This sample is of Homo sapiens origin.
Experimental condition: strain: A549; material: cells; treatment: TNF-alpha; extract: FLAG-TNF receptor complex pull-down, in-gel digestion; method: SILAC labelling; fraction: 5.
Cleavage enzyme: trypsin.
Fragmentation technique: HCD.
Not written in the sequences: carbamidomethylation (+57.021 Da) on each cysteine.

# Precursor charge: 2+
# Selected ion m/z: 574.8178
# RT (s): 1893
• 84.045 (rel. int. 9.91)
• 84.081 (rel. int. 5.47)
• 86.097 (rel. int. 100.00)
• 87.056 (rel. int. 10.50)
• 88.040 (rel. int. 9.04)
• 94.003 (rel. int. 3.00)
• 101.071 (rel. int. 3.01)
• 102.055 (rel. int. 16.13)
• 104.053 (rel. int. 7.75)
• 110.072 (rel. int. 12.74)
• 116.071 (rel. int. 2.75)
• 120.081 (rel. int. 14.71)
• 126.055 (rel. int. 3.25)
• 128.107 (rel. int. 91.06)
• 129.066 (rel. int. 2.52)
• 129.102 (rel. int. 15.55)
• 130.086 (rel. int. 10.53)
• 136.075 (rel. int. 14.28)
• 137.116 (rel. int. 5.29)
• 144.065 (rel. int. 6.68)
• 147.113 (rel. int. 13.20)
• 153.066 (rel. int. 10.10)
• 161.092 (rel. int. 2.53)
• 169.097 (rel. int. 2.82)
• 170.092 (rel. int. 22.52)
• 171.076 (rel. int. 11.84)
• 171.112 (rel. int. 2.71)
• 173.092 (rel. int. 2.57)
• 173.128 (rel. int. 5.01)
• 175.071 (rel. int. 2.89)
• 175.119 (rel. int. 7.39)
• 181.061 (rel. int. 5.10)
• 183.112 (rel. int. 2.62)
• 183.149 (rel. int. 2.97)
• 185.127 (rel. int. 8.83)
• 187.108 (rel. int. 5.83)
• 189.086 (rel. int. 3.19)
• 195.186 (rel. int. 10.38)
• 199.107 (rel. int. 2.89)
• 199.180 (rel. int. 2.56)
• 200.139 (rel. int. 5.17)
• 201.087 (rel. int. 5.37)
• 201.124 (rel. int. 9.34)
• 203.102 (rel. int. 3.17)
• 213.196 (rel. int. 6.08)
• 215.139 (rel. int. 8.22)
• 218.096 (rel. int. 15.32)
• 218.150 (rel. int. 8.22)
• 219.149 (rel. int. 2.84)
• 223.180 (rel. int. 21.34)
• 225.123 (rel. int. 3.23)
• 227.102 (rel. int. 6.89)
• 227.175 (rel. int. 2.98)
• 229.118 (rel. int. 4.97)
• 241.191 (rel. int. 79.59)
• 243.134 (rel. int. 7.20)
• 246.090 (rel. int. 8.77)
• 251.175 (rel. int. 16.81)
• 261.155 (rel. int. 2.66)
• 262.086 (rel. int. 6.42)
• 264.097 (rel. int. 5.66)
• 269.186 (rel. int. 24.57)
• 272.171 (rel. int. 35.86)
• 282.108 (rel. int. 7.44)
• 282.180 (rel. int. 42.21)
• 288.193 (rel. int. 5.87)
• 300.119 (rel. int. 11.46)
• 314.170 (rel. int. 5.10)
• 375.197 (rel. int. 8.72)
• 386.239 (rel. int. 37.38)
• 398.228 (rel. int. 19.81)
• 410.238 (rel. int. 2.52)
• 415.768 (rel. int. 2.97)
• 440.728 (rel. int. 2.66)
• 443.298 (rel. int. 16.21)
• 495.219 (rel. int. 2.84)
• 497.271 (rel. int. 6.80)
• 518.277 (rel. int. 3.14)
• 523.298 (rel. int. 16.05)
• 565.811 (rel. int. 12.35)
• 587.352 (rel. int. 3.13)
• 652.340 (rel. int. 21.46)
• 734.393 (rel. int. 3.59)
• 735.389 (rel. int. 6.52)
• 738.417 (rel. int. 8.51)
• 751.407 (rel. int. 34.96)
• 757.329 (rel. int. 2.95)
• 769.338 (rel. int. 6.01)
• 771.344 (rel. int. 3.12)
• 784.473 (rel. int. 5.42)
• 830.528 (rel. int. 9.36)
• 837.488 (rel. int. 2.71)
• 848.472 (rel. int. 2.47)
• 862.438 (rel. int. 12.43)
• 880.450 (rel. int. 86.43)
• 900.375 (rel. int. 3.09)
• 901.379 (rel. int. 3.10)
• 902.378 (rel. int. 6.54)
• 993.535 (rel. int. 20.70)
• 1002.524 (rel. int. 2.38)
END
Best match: (ac)-LLEVEHPAAK, almost certain
PTMs: acetylation on the N-terminus
Molecular formula: C52H85N13O16
Bond coverage: 8 of 9
Source protein: T-complex protein 1 subunit alpha (TCP1, P17987)
Neutral mass: 1147.621 Da
Peak identities:
| m/z | ion |
|---|---|
| 84.045 | imm. E-H2O |
| 84.081 | imm. K-NH3 |
| 86.097 | imm. L/I |
| 102.055 | imm. E |
| 110.072 | imm. H |
| 128.107 | a_1 |
| 129.102 | y_1-H2O |
| 130.086 | y_1-NH3 |
| 147.113 | y_1 |
| 169.097 | PA internal |
| 200.139 | y_2-H2O |
| 201.124 | y_2-NH3 |
| 215.139 | LE-CO internal |
| 218.150 | y_2 |
| 225.123 | LE-H2O internal |
| 229.118 | EV internal |
| 241.191 | a_2 |
| 243.134 | LE internal |
| 251.175 | b_2-H2O |
| 269.186 | b_2 |
| 386.239 | y_4 |
| 398.228 | b_3 |
| 440.728 | y_8²⁺ |
| 495.219 | EVEH internal |
| 497.271 | y_9²⁺ |
| 523.298 | y_5 |
| 565.811 | precursor-H2O²⁺ |
| 652.340 | y_6 |
| 751.407 | y_7 |
| 862.438 | y_8-H2O |
| 880.450 | y_8 |
| 993.535 | y_9 |
| 1002.524 | b_9 |